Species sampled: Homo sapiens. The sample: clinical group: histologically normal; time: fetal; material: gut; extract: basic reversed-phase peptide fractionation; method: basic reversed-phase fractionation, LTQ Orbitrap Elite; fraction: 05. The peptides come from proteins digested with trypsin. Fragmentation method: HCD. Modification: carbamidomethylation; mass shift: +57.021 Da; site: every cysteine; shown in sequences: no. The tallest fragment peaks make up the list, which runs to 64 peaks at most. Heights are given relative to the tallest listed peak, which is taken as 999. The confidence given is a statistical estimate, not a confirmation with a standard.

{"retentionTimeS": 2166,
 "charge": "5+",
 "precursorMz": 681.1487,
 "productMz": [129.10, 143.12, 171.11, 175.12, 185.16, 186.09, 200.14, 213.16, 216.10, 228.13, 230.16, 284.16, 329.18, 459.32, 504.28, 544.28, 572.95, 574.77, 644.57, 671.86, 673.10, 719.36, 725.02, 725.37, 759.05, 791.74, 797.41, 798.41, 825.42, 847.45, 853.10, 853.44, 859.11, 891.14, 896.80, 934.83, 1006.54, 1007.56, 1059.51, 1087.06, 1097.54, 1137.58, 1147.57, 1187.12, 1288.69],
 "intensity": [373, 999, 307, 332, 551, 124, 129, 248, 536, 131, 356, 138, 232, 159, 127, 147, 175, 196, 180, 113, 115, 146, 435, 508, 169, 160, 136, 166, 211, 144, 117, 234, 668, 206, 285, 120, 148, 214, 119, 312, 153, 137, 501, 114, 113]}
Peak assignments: 175.12 is y1, 459.32 is y3, 230.16 is y3²⁺, 1087.06 is y17²⁺, 725.02 is y17³⁺, 1137.58 is y18²⁺, 791.74 is y19³⁺, 825.42 is y20³⁺, 859.11 is y21³⁺, 896.80 is y22³⁺, 171.11 is b2, 143.12 is a2
Assignment: GISQTNLITTVTPEKKAEEERDEEEDKRR
ID confidence: 90%
Runners-up: none found
Modified residues: none | Molecular formula: C140H237N43O55 | Monoisotopic mass: 3400.7070 Da | Share of listed intensity explained: 39% | Cleavages seen: 9 of 28 | Source protein: Band 4.1-like protein 3 (EPB41L3, Q9Y2J2) | Protein's organism: Homo sapiens | Measured neutral mass: 3400.707 Da | Order not fixed by the main ion series: G1-I2, S3-L7, P13-D26, K27-R28